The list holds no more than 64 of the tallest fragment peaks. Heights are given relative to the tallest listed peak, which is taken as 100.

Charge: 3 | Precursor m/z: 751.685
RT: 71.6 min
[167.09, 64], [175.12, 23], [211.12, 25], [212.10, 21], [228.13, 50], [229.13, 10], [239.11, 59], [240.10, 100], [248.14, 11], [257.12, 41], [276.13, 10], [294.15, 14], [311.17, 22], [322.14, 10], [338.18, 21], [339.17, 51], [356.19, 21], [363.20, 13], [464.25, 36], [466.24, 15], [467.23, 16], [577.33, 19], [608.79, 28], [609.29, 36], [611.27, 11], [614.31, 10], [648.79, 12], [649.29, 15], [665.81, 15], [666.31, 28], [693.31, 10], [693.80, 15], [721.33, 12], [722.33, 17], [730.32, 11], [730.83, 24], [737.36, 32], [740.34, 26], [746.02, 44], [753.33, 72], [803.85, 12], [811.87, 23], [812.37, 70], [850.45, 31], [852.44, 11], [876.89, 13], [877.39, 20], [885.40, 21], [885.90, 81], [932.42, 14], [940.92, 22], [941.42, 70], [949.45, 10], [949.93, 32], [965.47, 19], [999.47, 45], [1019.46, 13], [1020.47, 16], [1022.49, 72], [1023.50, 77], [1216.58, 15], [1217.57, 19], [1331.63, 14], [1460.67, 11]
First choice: QQVQFYENH[+57.0215]GDIC[+57.0215]ITTSR, probability 0.90
PTMs: carbamidomethylation on H9 and carbamidomethylation on C13; Calculated monoisotopic mass: 2252.0280 Da; Share of listed intensity explained: 56%; Bond coverage: 14 of 17; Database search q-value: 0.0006; Precursor neutral mass: 2252.033 Da; Residues the ladder does not order: Y6-E7, T16-S17
What each peak is: 175.12 -> y1; 228.13 -> internal-QV; 239.11 -> b2-H2O; 240.10 -> b2-NH3; 248.14 -> internal-QF-CO; 257.12 -> b2; 276.13 -> internal-QF; 338.18 -> b3-H2O; 339.17 -> b3-NH3; 356.19 -> b3; 363.20 -> y3; 464.25 -> y4; 466.24 -> b4-H2O; 467.23 -> b4-NH3; 577.33 -> y5; 608.79 -> y10(2+); 609.29 -> y10(2+) 13C; 665.81 -> y11(2+); 666.31 -> y16(3+); 721.33 -> y12-H2O(2+); 737.36 -> y6; 746.02 -> precursor-NH3(3+); 811.87 -> y13(2+); 850.45 -> y7; 876.89 -> y14-NH3(2+); 885.40 -> y14(2+); 940.92 -> y15-NH3(2+); 965.47 -> y8; 1019.46 -> b8-H2O; 1020.47 -> b8-H2O 13C; 1022.49 -> y9; 1023.50 -> y9 13C; 1216.58 -> y10

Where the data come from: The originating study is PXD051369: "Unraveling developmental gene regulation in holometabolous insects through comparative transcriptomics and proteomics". Sample organism: Bombyx mori. Recorded for this sample: material: whole animal; time: egg, freshly laid (white); stage: egg. Cleaved with trypsin. The peptide ions were fragmented by HCD; the mass spectrometer was Orbitrap Exploris 480.